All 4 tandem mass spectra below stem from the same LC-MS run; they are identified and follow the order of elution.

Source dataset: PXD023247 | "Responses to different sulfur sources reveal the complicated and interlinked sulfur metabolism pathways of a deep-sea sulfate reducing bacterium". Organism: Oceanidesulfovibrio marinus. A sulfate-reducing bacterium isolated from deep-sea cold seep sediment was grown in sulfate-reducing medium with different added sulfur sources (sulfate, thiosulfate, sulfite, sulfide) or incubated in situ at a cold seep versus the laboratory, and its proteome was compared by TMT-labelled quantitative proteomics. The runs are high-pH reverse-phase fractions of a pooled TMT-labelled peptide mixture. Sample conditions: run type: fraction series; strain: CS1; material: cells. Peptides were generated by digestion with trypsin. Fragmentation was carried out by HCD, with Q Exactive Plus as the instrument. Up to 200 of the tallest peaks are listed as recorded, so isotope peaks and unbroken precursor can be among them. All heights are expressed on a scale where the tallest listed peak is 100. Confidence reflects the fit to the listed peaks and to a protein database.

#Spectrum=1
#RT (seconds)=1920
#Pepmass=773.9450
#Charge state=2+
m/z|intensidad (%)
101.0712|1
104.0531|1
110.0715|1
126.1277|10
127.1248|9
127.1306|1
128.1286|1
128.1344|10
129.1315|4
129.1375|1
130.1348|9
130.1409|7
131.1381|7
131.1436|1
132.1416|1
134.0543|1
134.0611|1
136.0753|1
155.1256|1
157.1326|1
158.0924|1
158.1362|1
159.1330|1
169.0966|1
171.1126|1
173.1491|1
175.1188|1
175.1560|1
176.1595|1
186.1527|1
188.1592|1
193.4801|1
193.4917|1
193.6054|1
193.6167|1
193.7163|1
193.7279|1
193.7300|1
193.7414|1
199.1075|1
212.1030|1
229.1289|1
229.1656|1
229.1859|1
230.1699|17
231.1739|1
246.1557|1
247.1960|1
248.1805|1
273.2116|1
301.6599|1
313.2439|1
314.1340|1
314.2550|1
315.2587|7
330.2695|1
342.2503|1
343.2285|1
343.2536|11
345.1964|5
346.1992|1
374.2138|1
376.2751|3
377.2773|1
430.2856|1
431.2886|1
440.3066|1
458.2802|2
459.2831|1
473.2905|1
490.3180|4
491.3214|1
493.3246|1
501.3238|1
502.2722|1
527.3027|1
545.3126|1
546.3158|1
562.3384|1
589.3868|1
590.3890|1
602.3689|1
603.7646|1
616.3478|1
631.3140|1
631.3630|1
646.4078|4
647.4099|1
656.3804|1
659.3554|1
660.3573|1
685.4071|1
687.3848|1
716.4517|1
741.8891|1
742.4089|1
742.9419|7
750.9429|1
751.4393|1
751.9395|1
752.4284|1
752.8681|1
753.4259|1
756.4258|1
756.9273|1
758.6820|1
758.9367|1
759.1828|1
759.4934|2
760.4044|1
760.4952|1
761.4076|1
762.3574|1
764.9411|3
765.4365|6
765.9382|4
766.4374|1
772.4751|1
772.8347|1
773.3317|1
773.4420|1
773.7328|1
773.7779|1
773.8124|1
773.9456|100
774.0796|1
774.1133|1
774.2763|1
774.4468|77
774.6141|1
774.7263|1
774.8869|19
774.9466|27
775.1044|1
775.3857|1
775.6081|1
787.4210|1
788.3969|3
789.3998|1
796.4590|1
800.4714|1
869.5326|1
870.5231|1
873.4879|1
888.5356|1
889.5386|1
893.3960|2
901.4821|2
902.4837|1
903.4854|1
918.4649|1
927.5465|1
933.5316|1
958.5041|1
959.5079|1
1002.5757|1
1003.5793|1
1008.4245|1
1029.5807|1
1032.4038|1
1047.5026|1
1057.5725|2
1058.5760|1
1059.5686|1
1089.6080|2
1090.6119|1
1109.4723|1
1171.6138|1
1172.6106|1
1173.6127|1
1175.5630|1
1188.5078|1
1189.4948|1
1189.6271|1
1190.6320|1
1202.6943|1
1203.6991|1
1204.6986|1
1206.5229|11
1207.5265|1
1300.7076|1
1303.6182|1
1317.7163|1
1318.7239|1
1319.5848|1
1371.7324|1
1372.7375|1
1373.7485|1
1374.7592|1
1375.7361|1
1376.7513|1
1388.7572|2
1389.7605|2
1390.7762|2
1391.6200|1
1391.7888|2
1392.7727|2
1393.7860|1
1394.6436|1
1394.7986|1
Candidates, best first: {"[TMT6plex]-DLSNELGVNK[TMT6plex]": "99%"}
Modifications: a TMT 6/10/11-plex tag on the N-terminus and a TMT 6/10/11-plex tag on K10
Molecular formula: C61[13C]8H117N15[15N]2O22
Calculated monoisotopic mass: 1545.8768 Da
Bond coverage: 9 of 9
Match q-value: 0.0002
Observed mass: 1545.875 Da
Matched peaks:
- p++, 773.9456
- intact tag, 230.1699
- reporter ion, 128.1344
- reporter ion, 126.1277
- reporter ion, 130.1348
- reporter ion, 127.1248
- reporter ion, 130.1409
- reporter ion, 131.1381
- p-NH3++, 765.4365
- b(1), 345.1964
- y(4), 646.4078
- reporter ion, 129.1315
- y(2), 490.3180
- p-NH3++ M+1, 765.9382
- y(1), 376.2751
- b(5), 788.3969
- p-H2O++, 764.9411
- b(2), 458.2802
- y(5), 759.4934
- b(6), 901.4821
- y(8), 1089.6080
- b(8), 1057.5725
- b(3), 545.3126
- y(9), 1202.6943
- p-NH3++ M+2, 766.4374
- b(7), 958.5041
- b(4), 659.3554
- b(5) M+1, 789.3998
- a(2), 430.2856
- y(4) M+1, 647.4099
- y(7), 1002.5757
- b(9) M+1, 1172.6106
- y(3), 589.3868
- b(9), 1171.6138
- y(5) M+1, 760.4952
- b(6) M+1, 902.4837
- b(8) M+1, 1058.5760
- reporter ion, 127.1306
- reporter ion, 129.1375
- y(8) M+1, 1090.6119
- a(5), 760.4044
- y(6), 888.5356
- y(2) M+1, 491.3214
- reporter ion, 128.1286
- y(9) M+1, 1203.6991
- intact tag M+1, 231.1739
- b(7) M+1, 959.5079
- b(1) M+1, 346.1992
- y(7) M+1, 1003.5793
- y(2)-NH3, 473.2905
- b(3) M+1, 546.3158
- y(1) M+1, 377.2773
- b(4) M+1, 660.3573
- b(2) M+1, 459.2831
- y(3) M+1, 590.3890
- b(9) M+2, 1173.6127
- a(5) M+1, 761.4076
- y(6) M+1, 889.5386
- a(6), 873.4879
- a(8), 1029.5807
- reporter ion, 131.1436
- y(9) M+2, 1204.6986
- a(2) M+1, 431.2886
- b(6) M+2, 903.4854
- a(4), 631.3630
- reporter ion M+1, 132.1416
- b(3)-H2O, 527.3027
- y(6)-H2O, 870.5231
Likely also present: [TMT6plex]-IPTDMMEQQAR, charge 2, m/z 774.89; its peaks: y(1) 175.1188, y(2) 246.1557, y(3) 374.2138, b(2) 440.3066, y(4) 502.2722, y(5) 631.3140, b(4) 656.3804, y(6) 762.3574, b(5) 787.4210, y(7) 893.3960, b(6) 918.4649, y(8) 1008.4245, b(7) 1047.5026, y(9) 1109.4723, b(8) 1175.5630, y(10) 1206.5229, b(9) 1303.6182

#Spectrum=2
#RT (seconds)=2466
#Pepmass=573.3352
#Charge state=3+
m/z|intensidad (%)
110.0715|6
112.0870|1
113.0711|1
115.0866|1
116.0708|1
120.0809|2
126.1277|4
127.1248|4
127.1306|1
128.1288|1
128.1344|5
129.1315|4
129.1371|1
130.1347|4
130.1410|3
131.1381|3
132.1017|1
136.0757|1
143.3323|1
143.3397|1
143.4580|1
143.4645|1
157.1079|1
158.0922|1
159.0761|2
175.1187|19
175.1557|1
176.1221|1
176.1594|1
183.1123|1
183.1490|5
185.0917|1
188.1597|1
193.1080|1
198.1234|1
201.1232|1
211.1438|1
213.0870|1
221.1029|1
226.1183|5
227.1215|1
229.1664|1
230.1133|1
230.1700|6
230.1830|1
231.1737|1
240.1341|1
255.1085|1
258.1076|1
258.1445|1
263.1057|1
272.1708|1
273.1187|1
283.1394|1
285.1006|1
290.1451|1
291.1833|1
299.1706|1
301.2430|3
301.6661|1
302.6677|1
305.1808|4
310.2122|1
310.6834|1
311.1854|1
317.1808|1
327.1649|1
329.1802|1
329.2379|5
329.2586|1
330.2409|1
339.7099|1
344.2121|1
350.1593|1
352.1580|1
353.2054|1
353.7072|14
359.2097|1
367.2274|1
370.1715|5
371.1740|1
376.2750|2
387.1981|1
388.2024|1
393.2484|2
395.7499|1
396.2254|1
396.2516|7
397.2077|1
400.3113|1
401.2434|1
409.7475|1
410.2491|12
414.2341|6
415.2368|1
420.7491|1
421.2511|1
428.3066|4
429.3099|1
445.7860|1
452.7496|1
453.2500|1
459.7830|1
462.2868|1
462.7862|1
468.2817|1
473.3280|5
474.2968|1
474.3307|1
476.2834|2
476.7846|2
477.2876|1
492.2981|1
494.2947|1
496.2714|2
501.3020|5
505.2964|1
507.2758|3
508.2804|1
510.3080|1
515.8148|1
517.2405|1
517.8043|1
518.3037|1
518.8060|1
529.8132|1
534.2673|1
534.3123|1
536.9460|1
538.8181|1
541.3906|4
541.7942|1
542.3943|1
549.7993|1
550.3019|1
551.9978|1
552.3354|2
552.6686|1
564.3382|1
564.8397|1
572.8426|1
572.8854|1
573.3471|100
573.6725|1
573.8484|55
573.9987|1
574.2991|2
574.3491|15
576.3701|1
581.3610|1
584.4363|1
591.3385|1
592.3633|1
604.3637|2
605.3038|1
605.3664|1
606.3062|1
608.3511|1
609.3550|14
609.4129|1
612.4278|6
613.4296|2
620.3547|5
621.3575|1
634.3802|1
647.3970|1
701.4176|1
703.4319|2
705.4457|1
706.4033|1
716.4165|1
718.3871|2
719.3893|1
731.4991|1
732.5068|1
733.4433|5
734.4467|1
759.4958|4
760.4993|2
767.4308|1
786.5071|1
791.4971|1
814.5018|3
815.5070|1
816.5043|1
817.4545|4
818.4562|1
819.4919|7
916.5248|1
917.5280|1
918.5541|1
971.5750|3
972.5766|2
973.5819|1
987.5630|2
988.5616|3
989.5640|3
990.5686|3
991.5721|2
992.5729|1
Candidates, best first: {"[TMT6plex]-FQVPIHM[Oxidation]FPK[TMT6plex]": "90%"}
Modifications: a TMT 6/10/11-plex tag on the N-terminus, oxidation on M7 and a TMT 6/10/11-plex tag on K10
Molecular formula: C77[13C]8H130N16[15N]2O17S
Calculated monoisotopic mass: 1716.9791 Da
Bond coverage: 8 of 9
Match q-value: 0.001
Observed mass: 1716.984 Da
Matched peaks:
- intact tag, 230.1700
- immonium H, 110.0715
- y(2), 473.3280
- reporter ion, 128.1344
- reporter ion, 126.1277
- reporter ion, 127.1248
- reporter ion, 130.1347
- reporter ion, 129.1315
- reporter ion, 131.1381
- reporter ion, 130.1410
- b(5), 814.5018
- b(6)++, 476.2834
- b(3), 604.3637
- immonium F, 120.0809
- y(4)-CH4SO, 703.4319
- p-CH4SO+++ M+1, 552.3354
- y(1), 376.2750
- b(6)++ M+1, 476.7846
- p-CH4SO+++, 551.9978
- y(2) M+1, 474.3307
- b(5) M+1, 815.5070
- b(7)++, 549.7993
- b(3) M+1, 605.3664
- y(5)-CH4SO++, 420.7491
- b(2), 505.2964
- y(4), 767.4308
- b(6)++ M+2, 477.2876
- a(5), 786.5071
- b(7)++ M+1, 550.3019
- reporter ion, 127.1306
- b(4), 701.4176
- reporter ion, 129.1371
- reporter ion, 128.1288
- y(5)++, 452.7496
- y(5)-CH4SO++ M+1, 421.2511
- intact tag M+1, 231.1737
- a(3), 576.3701
- y(5)++ M+1, 453.2500
- p-CH4SO+++ M+2, 552.6686
- b(5) M+2, 816.5043
Likely also present: [TMT6plex]-VVIAFPDR, charge 2, m/z 573.35; its peaks: y(1) 175.1187, y(2) 290.1451, y(3) 387.1981, b(2) 428.3066, y(4) 534.2673, b(3) 541.3906, y(5) 605.3038, b(4) 612.4278, y(6) 718.3871, b(5) 759.4958, y(7) 817.4545, b(7) 971.5750

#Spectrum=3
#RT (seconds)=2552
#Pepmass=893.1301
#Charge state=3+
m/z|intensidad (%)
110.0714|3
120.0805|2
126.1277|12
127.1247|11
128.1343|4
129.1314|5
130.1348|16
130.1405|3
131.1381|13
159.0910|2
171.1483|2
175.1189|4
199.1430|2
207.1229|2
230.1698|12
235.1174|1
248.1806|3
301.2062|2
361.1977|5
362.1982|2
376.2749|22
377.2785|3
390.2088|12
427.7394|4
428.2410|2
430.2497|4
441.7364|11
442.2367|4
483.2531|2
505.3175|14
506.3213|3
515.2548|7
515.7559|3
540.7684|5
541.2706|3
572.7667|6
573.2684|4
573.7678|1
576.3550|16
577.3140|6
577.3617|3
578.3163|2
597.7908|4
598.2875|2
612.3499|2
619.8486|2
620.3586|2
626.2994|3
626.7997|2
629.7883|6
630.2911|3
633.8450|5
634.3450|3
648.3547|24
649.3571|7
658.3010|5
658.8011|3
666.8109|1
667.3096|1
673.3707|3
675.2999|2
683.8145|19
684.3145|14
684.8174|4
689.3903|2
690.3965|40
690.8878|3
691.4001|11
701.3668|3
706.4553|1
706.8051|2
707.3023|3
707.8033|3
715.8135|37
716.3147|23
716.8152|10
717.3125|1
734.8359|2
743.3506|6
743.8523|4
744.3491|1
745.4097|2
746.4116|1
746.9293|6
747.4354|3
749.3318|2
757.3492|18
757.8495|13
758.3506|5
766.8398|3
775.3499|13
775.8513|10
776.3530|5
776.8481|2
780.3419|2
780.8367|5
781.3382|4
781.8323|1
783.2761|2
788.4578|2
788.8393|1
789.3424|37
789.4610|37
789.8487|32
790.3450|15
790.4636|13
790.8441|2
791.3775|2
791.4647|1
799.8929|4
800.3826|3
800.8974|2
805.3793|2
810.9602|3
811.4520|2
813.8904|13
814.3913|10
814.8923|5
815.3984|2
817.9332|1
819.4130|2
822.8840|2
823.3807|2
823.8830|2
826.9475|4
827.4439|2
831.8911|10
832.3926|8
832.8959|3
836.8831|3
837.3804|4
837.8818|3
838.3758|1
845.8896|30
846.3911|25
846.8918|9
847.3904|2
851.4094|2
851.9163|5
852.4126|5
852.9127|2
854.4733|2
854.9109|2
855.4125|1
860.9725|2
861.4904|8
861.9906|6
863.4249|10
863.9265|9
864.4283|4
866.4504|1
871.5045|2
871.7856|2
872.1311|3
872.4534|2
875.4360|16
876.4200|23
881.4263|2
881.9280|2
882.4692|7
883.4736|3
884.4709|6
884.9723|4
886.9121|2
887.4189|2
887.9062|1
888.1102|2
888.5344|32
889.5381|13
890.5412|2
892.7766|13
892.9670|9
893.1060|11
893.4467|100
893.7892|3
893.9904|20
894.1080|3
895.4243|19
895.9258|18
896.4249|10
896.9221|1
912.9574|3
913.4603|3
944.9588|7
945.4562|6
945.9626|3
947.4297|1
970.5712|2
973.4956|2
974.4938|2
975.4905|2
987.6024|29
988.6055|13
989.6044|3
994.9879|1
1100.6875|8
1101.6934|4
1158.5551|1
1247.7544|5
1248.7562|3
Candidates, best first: {"[TMT6plex]-AEFAPHM[Oxidation]DNGDFIVVVNAEK[TMT6plex]": "99%"}
Modifications: a TMT 6/10/11-plex tag on the N-terminus, oxidation on M7 and a TMT 6/10/11-plex tag on K20
Molecular formula: C114[13C]8H187N27[15N]2O36S
Calculated monoisotopic mass: 2676.3623 Da
Bond coverage: 19 of 19
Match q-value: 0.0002
Observed mass: 2676.368 Da
Matched peaks:
- y(4), 690.3965
- b(11)++, 715.8135
- y(5), 789.4610
- b(12)++, 789.3424
- b(12)++ M+1, 789.8487
- y(6), 888.5344
- b(13)++, 845.8896
- y(7), 987.6024
- b(13)++ M+1, 846.3911
- b(4), 648.3547
- b(11)++ M+1, 716.3147
- y(1), 376.2749
- b(14)++, 895.4243
- b(14)++ M+1, 895.9258
- y(3), 576.3550
- reporter ion, 130.1348
- b(12)++ M+2, 790.3450
- y(2), 505.3175
- reporter ion, 131.1381
- y(6) M+1, 889.5381
- y(5) M+1, 790.4636
- y(7) M+1, 988.6055
- intact tag, 230.1698
- reporter ion, 126.1277
- reporter ion, 127.1247
- y(4) M+1, 691.4001
- b(6)++, 441.7364
- b(11)++ M+2, 716.8152
- b(14)++ M+2, 896.4249
- b(13)++ M+2, 846.8918
- y(8), 1100.6875
- b(7)++, 515.2548
- b(15)++, 944.9588
- b(6), 882.4692
- b(4) M+1, 649.3571
- b(9)++, 629.7883
- b(3), 577.3140
- b(15)++ M+1, 945.4562
- b(8)++, 572.7667
- y(9), 1247.7544
- b(12)-NH3++, 780.8367
- b(10)++, 658.3010
- reporter ion, 129.1314
- b(13)-NH3++, 837.3804
- b(8)++ M+1, 573.2684
- b(6)++ M+1, 442.2367
- reporter ion, 128.1343
- b(2), 430.2497
- y(8) M+1, 1101.6934
- b(12)-NH3++ M+1, 781.3382
- b(11)-NH3++, 707.3023
- b(7)++ M+1, 515.7559
- b(11)-NH3++ M+1, 707.8033
- b(9)++ M+1, 630.2911
- y(4)-NH3, 673.3707
- y(9) M+1, 1248.7562
- reporter ion, 130.1405
- b(13)-NH3++ M+1, 837.8818
- b(10)++ M+1, 658.8011
- y(3) M+1, 577.3617
- immonium H, 110.0714
- b(15)++ M+2, 945.9626
- b(13)-H2O++, 836.8831
- y(7) M+2, 989.6044
- y(2) M+1, 506.3213
- y(1) M+1, 377.2785
- b(6) M+1, 883.4736
- b(12)-H2O++, 780.3419
- y(6) M+2, 890.5412
- b(11)-H2O++, 706.8051
- b(13)++ M+3, 847.3904
- b(5), 745.4097
- b(12)++ M+3, 790.8441
- b(14)-NH3++ M+1, 887.4189
- b(14)-NH3++, 886.9121
- a(4), 620.3586
- b(1), 301.2062
- a(6), 854.4733
- VV-CO internal, 171.1483
- VV internal, 199.1430
- y(7)-NH3, 970.5712
- immonium F, 120.0805
- PH-CO internal, 207.1229
- y(6)-NH3, 871.5045
- b(3) M+1, 578.3163
- y(5) M+2, 791.4647
- b(5) M+1, 746.4116
- b(14)++ M+3, 896.9221
- b(11)++ M+3, 717.3125
- b(8)++ M+2, 573.7678
- PH internal, 235.1174

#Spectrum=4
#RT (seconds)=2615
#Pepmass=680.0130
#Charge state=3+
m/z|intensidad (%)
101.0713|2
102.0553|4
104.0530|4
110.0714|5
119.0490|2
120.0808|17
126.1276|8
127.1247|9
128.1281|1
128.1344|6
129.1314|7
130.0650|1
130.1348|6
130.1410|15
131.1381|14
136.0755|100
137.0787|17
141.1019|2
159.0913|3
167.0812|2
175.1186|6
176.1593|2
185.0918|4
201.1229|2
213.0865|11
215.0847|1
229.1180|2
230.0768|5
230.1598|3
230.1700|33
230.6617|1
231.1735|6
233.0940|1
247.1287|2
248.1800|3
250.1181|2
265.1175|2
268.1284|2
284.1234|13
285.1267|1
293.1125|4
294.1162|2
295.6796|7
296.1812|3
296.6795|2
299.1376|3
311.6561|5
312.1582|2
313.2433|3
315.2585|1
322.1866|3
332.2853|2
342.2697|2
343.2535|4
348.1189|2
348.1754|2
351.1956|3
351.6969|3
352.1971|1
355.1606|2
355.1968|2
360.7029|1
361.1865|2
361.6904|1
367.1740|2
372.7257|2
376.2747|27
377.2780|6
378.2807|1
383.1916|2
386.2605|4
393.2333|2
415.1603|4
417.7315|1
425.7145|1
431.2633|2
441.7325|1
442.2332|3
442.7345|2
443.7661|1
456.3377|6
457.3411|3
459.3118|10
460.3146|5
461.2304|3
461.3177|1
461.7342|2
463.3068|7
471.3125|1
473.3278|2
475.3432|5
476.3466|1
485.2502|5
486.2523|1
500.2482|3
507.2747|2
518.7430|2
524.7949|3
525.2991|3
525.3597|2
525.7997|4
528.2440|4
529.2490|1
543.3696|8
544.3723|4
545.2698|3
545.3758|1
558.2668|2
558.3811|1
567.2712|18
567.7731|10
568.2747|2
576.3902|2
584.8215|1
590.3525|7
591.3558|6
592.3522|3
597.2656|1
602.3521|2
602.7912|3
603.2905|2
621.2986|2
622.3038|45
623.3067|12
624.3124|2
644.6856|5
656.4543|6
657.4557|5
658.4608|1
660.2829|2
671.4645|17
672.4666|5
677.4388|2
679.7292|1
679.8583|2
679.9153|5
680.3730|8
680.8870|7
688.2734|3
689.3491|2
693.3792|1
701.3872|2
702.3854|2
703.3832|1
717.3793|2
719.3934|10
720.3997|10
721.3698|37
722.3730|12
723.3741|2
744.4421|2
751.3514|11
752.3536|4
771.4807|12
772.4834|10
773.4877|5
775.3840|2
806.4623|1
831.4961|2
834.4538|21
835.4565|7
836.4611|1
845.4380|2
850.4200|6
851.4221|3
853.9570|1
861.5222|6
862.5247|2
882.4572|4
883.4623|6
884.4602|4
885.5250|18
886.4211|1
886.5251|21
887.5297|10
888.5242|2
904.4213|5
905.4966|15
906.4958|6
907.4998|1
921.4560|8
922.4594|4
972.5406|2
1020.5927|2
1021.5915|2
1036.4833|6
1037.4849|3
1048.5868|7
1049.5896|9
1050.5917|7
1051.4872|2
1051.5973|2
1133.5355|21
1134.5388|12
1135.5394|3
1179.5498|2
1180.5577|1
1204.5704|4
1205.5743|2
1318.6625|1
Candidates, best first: {"[TMT6plex]-YNDVLAPDAVEHYFR": "99%"}
Modifications: a TMT 6/10/11-plex tag on the N-terminus
Molecular formula: C91[13C]4H137N22[15N]O27
Calculated monoisotopic mass: 2037.0159 Da
Bond coverage: 14 of 14
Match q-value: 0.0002
Observed mass: 2037.017 Da
Matched peaks:
- immonium Y, 136.0755
- b(3), 622.3038
- b(4), 721.3698
- intact tag, 230.1700
- y(9), 1133.5355
- b(5), 834.4538
- y(9)++, 567.2712
- immonium F, 120.0808
- immonium Y M+1, 137.0787
- reporter ion, 130.1410
- b(6), 905.4966
- reporter ion, 131.1381
- APD internal, 284.1234
- y(9) M+1, 1134.5388
- b(3) M+1, 623.3067
- b(4) M+1, 722.3730
- PD internal, 213.0865
- y(5), 751.3514
- y(9)++ M+1, 567.7731
- reporter ion, 127.1247
- y(7), 921.4560
- reporter ion, 126.1276
- reporter ion, 129.1314
- b(5) M+1, 835.4565
- y(1), 175.1186
- y(8), 1036.4833
- y(6), 850.4200
- b(6) M+1, 906.4958
- reporter ion, 130.1348
- reporter ion, 128.1344
- intact tag M+1, 231.1735
- ND internal, 230.0768
- y(4)++, 311.6561
- immonium H, 110.0714
- y(7)-NH3, 904.4213
- y(3), 485.2502
- y(7) M+1, 922.4594
- y(5) M+1, 752.3536
- y(10), 1204.5704
- immonium E, 102.0553
- PD-CO internal, 185.0918
- y(2), 322.1866
- y(9) M+2, 1135.5394
- y(7)++, 461.2304
- y(8) M+1, 1037.4849
- y(10)++, 602.7912
- y(6) M+1, 851.4221
- y(10)++ M+1, 603.2905
- b(2), 507.2747
- y(7)++ M+1, 461.7342
- y(8)++, 518.7430
- y(9)++ M+2, 568.2747
- y(10) M+1, 1205.5743
- b(4) M+2, 723.3741
- PDAV internal, 383.1916
- y(5)-H2O++, 367.1740
- b(1), 393.2333
- y(9)-H2O++, 558.2668
- y(4)++ M+1, 312.1582
- VE-CO internal, 201.1229
- VE internal, 229.1180
- b(3) M+2, 624.3124
- APDA internal, 355.1606
- APD internal M+1, 285.1267
- b(5) M+2, 836.4611
- a(5), 806.4623
- y(6)++, 425.7145
- b(6) M+2, 907.4998
- y(3) M+1, 486.2523
- a(4), 693.3792
- reporter ion, 128.1281